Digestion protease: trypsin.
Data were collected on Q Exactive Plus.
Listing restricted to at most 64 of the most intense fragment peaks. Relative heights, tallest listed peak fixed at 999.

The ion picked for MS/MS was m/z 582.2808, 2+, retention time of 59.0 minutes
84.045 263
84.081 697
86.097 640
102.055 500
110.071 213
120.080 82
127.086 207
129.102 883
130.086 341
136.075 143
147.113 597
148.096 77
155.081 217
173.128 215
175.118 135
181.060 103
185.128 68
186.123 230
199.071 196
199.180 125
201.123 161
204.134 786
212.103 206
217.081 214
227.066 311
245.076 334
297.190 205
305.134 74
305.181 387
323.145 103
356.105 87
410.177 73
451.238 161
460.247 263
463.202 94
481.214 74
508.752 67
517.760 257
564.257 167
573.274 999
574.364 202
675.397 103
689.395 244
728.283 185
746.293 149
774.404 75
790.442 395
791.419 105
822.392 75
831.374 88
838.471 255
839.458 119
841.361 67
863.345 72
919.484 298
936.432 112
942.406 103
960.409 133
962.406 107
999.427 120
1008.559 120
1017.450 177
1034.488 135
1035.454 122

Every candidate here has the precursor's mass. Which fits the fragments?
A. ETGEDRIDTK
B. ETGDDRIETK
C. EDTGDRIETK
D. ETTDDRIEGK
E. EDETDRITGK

EDETDRITGK (E).

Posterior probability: 0.99
Annotation: y1 +K at 147.113; y2 +G at 204.134; y3 +T at 305.181; y5 +RI at 574.364; y6 +D at 689.395; y7 +T at 790.442; y8 +E at 919.484; y8^2 at 460.247; y9^2 +D at 517.760; b2 +ED at 245.076; b6 at 746.293; b9 +ITG at 1017.450; y1-H2O at 129.102; y1-NH3 at 130.086; y2-H2O at 186.123; y8-H2O^2 at 451.238; y9-H2O^2 at 508.752; b2-H2O at 227.066; b3-H2O at 356.105; b6-H2O at 728.283; b7-H2O at 841.361; b8-H2O at 942.406; b9-H2O at 999.427; a1 at 102.055; a2 at 217.081; prec-H2O^2 at 573.274; imm E-H2O at 84.045; imm K-NH3 at 84.081; imm L/I at 86.097